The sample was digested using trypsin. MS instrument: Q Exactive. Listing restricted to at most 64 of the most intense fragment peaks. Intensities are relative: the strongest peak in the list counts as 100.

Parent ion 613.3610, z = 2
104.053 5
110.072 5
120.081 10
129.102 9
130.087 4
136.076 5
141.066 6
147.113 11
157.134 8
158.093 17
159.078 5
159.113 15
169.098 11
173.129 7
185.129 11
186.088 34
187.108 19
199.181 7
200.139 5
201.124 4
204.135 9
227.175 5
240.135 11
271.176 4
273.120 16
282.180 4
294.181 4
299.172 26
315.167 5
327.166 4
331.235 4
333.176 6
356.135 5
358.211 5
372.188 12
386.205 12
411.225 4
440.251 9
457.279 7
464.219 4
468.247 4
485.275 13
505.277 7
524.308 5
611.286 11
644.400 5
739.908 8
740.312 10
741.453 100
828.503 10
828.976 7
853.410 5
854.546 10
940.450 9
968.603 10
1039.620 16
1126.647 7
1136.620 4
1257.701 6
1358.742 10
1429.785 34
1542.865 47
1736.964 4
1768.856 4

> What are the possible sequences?
VSANLPLAELAK, 99%

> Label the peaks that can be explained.
741.453 y7, 299.172 internal ANL, 187.108 b2, 273.120 internal SAN, 1039.620 y10, 159.113 a2, 485.275 b5, 386.205 internal SANL, 372.188 b4, 169.098 b2-H2O, 240.135 b3-H2O, 147.113 y1, 854.546 y8, 129.102 y1-H2O, 457.279 a5, 1126.647 y11, 644.400 y6, 524.308 internal PLAEL, 200.139 y2-H2O, 130.087 y1-NH3, 331.235 y3, 201.124 y2-NH3, 411.225 internal PLAE, 282.180 internal PLA, 468.247 b5-NH3

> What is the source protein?
Uncharacterized oxidoreductase YfjR (yfjR, O34969), residues 251 to 262.

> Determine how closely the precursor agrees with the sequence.
Against the calculated m/z of 613.3612, the error is -0.3 ppm.

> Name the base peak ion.
The m/z 741.453 peak is y7, meaning the last 7 residues (PLAELAK), charge 1+.

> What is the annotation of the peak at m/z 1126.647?
It is y11 at m/z 1126.647: the last 11 residues (SANLPLAELAK), charge 1+.